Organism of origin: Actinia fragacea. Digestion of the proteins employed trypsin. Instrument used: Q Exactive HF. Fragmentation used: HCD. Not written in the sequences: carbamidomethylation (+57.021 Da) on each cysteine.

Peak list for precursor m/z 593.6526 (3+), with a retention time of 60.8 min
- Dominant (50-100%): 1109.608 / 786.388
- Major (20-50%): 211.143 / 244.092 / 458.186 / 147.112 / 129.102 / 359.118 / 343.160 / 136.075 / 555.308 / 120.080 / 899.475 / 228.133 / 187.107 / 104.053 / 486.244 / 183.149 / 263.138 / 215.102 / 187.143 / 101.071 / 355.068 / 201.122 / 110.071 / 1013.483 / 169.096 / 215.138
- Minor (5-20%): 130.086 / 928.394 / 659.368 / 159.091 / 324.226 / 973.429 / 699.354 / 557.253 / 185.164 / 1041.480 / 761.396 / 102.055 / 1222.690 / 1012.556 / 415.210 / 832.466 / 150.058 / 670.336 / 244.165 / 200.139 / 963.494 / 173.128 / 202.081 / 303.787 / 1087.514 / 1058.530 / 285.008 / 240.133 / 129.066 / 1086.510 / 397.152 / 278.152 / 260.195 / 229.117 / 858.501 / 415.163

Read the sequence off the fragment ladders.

The precursor, m/z 593.6526 with charge state 3+, has neutral mass 1777.936 Da.

y ladder from the C-terminus, baseline water + proton = 19.018:
y1 147.112: +128.094 = K
y2 278.152: +131.040 = M
y3 415.210: +137.058 = H
y4 486.244: +71.034 = A
y6 699.354: +213.110 = a gap consistent with G + R, or N + V
y7 786.388: +87.034 = S
y8 899.475: +113.087 = L/I
y9 1012.556: +113.081 = L/I
y10 1109.608: +97.052 = P
y11 1222.690: +113.082 = L/I
Beyond the last y ion, up to the whole peptide (MH+): 556.25 = a gap (residues unknown)

b ladder as read from the N-terminus, with a proton (1.007) as the base:
b2 215.102: +214.095 = a gap consistent with D + V
b4 458.186: +243.084 = a gap consistent with D + Q, or E + N, or G + W
b5 557.253: +99.067 = V
b6 670.336: +113.083 = L/I

From these steps alone: <gap 214.095><gap 243.084>VLPLLS<gap 213.110>AHMK. Each L may be isoleucine.

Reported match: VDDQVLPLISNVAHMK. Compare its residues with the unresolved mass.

- VD: calculated 214.095, observed 214.095
- DQ: calculated 243.086, observed 243.084
- NV: calculated 213.111, observed 213.110
Total: 1777.940 Da calculated, 1777.936 Da from the precursor.

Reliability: 0.99
Assignments: y1 = 147.112, y2 = 278.152, y3 = 415.210, y4 = 486.244, y6 = 699.354, y7 = 786.388, y8 = 899.475, y9 = 1012.556, y10 = 1109.608, y10++ = 555.308, y11 = 1222.690, b2 = 215.102, b4 = 458.186, b5 = 557.253, b6 = 670.336, y1-H2O = 129.102, y1-NH3 = 130.086, a2 = 187.107, internal-LPL = 324.226, internal-DQV = 343.160, internal-DDQ = 359.118, immonium Q = 101.071, immonium M = 104.053, immonium H = 110.071